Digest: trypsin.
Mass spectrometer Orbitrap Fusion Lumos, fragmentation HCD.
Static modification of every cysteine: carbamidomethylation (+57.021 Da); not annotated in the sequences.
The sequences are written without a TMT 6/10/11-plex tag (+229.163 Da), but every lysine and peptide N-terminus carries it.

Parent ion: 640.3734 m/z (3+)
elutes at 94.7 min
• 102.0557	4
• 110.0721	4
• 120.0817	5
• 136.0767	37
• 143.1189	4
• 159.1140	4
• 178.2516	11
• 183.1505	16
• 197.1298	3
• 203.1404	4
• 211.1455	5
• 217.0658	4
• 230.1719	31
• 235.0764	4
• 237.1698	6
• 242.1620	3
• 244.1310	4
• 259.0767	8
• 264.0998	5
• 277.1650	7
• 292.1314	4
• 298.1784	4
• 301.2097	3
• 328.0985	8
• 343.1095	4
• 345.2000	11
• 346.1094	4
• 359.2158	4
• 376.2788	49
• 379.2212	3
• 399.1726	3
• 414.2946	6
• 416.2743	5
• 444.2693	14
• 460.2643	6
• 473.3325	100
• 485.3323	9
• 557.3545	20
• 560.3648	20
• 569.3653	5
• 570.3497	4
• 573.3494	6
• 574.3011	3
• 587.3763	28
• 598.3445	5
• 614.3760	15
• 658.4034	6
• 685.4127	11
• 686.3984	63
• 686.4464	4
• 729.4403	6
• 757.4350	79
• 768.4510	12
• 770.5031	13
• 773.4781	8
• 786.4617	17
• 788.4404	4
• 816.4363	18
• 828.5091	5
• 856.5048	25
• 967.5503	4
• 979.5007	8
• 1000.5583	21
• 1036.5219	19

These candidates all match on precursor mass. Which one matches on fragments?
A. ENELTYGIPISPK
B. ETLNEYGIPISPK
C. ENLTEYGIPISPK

The answer is B, ETLNEYGIPISPK. Looking at matched b and y ions, we get 9 for A, 11 for B and 9 for C.

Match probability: 0.99
Fragment matches: Imm-E (102.06), Imm-Y (136.08), tag ion (230.17), y2++ (237.17), PIS internal (298.18), b1 (359.22), y1 (376.28), b2 (460.26), y2 (473.33), y3 (560.36), b3 (573.35), y5 (770.50), a5 (788.44), b5 (816.44), b6 (979.50), b7 (1036.52)